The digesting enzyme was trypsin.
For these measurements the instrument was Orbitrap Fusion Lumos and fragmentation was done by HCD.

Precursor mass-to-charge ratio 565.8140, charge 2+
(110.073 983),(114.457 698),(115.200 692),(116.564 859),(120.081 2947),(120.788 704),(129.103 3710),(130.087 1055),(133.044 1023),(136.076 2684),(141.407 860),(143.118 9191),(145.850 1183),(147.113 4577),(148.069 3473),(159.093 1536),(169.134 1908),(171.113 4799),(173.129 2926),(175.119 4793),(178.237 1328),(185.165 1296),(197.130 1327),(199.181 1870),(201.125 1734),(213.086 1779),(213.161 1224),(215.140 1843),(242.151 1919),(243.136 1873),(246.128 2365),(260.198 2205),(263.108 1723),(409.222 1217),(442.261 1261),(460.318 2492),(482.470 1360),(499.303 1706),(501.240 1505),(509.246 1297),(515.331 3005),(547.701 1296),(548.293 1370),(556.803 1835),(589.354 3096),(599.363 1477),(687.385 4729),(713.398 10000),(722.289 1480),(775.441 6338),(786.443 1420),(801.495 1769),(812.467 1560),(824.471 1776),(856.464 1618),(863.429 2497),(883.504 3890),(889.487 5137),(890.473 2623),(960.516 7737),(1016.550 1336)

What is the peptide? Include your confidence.
GIANWETVLK
Confidence: almost certain

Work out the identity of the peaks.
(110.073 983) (none),(114.457 698) (none),(115.200 692) (none),(116.564 859) (none),(120.081 2947) (none),(120.788 704) (none),(129.103 3710) (y1-H2O),(130.087 1055) (y1-NH3),(133.044 1023) (none),(136.076 2684) (none),(141.407 860) (none),(143.118 9191) (a2),(145.850 1183) (none),(147.113 4577) (y1),(148.069 3473) (none),(159.093 1536) (immonium W),(169.134 1908) (none),(171.113 4799) (b2),(173.129 2926) (none),(175.119 4793) (none),(178.237 1328) (none),(185.165 1296) (none),(197.130 1327) (none),(199.181 1870) (none),(201.125 1734) (none),(213.086 1779) (none),(213.161 1224) (none),(215.140 1843) (none),(242.151 1919) (b3),(243.136 1873) (none),(246.128 2365) (none),(260.198 2205) (y2),(263.108 1723) (none),(409.222 1217) (none),(442.261 1261) (none),(460.318 2492) (y4),(482.470 1360) (none),(499.303 1706) (none),(501.240 1505) (none),(509.246 1297) (none),(515.331 3005) (none),(547.701 1296) (none),(548.293 1370) (none),(556.803 1835) (precursor-H2O²⁺),(589.354 3096) (y5),(599.363 1477) (none),(687.385 4729) (none),(713.398 10000) (none),(722.289 1480) (none),(775.441 6338) (y6),(786.443 1420) (none),(801.495 1769) (none),(812.467 1560) (none),(824.471 1776) (none),(856.464 1618) (none),(863.429 2497) (none),(883.504 3890) (none),(889.487 5137) (y7),(890.473 2623) (none),(960.516 7737) (y8),(1016.550 1336) (none)

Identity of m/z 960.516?
m/z 960.516 is due to y8, that is, the last 8 residues (ANWETVLK), charge 1+.

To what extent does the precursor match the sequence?
A theoretical m/z of 565.8139 puts the error at +0.3 ppm.

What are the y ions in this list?
y1, y2, y4, y5, y6, y7 and y8.